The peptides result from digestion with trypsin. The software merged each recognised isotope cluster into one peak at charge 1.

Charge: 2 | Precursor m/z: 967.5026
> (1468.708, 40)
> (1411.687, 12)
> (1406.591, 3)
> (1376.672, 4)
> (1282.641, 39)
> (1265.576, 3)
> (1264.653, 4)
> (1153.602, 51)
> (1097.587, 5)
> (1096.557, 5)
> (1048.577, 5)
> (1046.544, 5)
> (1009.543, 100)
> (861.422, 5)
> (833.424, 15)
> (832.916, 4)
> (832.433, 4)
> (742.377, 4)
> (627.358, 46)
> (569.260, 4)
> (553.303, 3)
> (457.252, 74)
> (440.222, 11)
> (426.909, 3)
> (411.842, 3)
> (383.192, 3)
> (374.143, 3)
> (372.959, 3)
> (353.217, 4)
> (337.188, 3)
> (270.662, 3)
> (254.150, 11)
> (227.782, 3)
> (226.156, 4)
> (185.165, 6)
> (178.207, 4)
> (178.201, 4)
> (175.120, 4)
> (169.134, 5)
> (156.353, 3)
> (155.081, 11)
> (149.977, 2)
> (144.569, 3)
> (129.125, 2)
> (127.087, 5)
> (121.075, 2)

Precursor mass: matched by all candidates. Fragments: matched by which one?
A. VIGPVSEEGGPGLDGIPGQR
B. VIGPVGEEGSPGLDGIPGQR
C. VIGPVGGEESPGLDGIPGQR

Select B (VIGPVGEEGSPGLDGIPGQR). The counts of b and y ions that match are 8 for A, 12 for B and 10 for C.

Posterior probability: 0.99
Interpreted peaks:
GP-CO internal: 127.087
GP internal: 155.081
y1: 175.120
a2: 185.165
GPV internal: 254.150
PVGE internal: 383.192
y4-NH3: 440.222
y4: 457.252
y5-NH3: 553.303
PVGEEG internal: 569.260
y6: 627.358
y7: 742.377
y17 2+: 832.916
y18 2+: 861.422
y10: 1009.543
y11: 1096.557
y12: 1153.602
y13: 1282.641
y14: 1411.687
y15: 1468.708